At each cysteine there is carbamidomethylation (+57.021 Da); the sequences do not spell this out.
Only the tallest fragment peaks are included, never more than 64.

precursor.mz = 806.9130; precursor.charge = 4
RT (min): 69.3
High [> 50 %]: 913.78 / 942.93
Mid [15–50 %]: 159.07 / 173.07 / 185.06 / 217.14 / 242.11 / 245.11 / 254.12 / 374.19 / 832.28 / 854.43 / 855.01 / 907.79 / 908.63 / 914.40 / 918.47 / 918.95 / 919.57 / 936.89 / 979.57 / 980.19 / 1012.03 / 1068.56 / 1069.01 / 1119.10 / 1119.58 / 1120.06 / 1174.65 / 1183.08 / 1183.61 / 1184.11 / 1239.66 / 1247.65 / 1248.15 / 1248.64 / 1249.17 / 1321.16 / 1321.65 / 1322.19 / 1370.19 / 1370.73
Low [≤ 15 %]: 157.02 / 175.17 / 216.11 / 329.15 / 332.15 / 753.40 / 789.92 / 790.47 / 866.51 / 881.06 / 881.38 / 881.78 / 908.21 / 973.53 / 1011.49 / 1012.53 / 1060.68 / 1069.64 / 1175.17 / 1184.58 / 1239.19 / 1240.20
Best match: ASLQSPFEQTNWKELSRNEIIQSYLSR (0.99)
PTMs: none | Formula: C142H222N40O46 | Intensity explained: 41% | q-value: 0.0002 | Source protein: Mediator of RNA polymerase II transcription subunit 26 (MED26, O95402) | Position in protein: 466-492 | Residues whose order the peaks leave open: A1-Q4, L15-E19, Q22-S26
Fragment matches:
- y22^3, 913.78
- y23^3, 942.93
- y20^2, 1247.65
- y18^2, 1119.10
- y8, 979.57
- y19^2, 1183.61
- b3-H2O, 254.12
- y17^2, 1069.01
- y21^2, 1321.16
- y15^2, 918.95
- y2-NH3, 245.11
- y20^3 or a8, 832.28
- y22^2, 1370.19
- y14^2, 854.43
- y1-H2O, 157.02
- y1, 175.17
- y16^2, 1011.49
- y13^2, 789.92
- y6, 753.40
- y21^3, 881.38
- y7, 866.51

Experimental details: Species sampled: Homo sapiens. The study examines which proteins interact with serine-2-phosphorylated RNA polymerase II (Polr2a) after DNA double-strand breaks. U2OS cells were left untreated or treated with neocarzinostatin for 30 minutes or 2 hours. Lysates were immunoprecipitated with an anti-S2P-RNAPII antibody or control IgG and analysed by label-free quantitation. Experimental condition: strain: U2OS; material: cell lysate immunoprecipitate; treatment: neocarzinostatin; time: 2 h; antibody: S2P-RNAPII; extract: immunoprecipitation, on-bead digestion. Cleaved with trypsin. Instrument used: Orbitrap Fusion Lumos. Fragmentation used: HCD. Fragment m/z values are accurate only to about 0.5.